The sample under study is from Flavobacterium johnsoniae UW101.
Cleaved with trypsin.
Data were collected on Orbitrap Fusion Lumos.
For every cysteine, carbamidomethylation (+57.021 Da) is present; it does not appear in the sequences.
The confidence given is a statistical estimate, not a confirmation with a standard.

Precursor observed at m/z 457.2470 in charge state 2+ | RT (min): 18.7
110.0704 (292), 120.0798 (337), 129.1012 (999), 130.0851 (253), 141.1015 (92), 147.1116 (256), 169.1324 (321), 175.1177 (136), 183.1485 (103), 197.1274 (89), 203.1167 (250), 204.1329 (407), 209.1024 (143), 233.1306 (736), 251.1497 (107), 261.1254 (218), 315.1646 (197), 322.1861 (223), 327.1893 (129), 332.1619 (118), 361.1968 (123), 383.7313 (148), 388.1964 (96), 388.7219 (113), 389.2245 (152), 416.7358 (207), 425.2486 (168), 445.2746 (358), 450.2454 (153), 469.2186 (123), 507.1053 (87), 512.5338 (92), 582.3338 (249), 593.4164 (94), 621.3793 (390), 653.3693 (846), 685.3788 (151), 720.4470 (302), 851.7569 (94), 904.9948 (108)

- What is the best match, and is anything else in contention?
  M(ox)IAHLQGK
P(correct): 99%

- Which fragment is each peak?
  147.1116 = y1 +K, 204.1329 = y2 +G, 445.2746 = y4 +LQ, 582.3338 = y5 +H, 653.3693 = y6 +A, 327.1893 = y6(2+), 383.7313 = y7(2+) +I, 261.1254 = b2 +M(ox)I, 332.1619 = b3 +A, 469.2186 = b4 +H, 129.1012 = y1-H2O, 130.0851 = y1-NH3, 315.1646 = y3-NH3, 197.1274 = b2-CH4SO, 233.1306 = a2, 425.2486 = prec-CH4SO(2+), 209.1024 = int AH, 251.1497 = int HL, 322.1861 = int IAH, 450.2454 = int AHLQ, 110.0704 = immonium H

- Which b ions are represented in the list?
  b2, b3 and b4.

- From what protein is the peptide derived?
  Holliday junction branch migration complex subunit RuvA (ruvA, Q5I6C8), residues 1 to 8.